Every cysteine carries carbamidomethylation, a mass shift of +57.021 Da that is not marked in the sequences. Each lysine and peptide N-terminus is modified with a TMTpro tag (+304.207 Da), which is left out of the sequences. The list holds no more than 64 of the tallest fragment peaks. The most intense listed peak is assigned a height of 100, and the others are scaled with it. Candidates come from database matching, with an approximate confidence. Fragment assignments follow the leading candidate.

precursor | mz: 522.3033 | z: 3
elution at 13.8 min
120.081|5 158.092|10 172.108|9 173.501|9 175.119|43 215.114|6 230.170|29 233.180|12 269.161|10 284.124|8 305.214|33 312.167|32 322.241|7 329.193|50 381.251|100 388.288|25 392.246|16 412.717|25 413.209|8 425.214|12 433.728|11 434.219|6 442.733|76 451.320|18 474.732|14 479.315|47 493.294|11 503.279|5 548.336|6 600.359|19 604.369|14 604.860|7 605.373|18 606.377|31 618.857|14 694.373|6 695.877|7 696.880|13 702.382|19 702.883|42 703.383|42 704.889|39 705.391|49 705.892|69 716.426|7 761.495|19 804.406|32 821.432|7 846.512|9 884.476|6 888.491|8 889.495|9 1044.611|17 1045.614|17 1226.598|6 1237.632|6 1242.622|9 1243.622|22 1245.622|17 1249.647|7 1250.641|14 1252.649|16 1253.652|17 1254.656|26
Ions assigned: 175.119: y1+ +R, 329.193: y3+ +PG, 761.495: y4+ +K, 381.251: y4++, 1044.611: y7+ +PAD, 392.246: b1+ +S, 804.406: b5+, 618.857: b6++ +K, 158.092: y1-NH3+, 215.114: y2-NH3+, 312.167: y3-NH3+, 503.279: b2-H2O+, 493.294: a2+, 284.124: internal PAD, 716.426: internal PADK, 305.214: tag ion, 1045.614: y7+ isotope
Peptide: SEPADKPGR
Confidence: confident, 98%
Modified residues: only the fixed ones | Molecular formula: C55[13C]14H115N15[15N]4O21 | Calculated mass: 1563.8866 Da | Error: +0.9 ppm | Bond coverage: 5 of 8 | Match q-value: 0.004 | Protein: Microtubule-associated protein 1S (Map1s, P0C5W1) | Organism: Rattus norvegicus | Measured neutral mass: 1563.888 Da

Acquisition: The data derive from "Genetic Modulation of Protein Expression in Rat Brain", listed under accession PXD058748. Taxonomy: Rattus norvegicus. Sample conditions: material: whole brain. Proteins were cut into peptides with trypsin. Note that the data were acquired on Orbitrap Fusion with HCD fragmentation.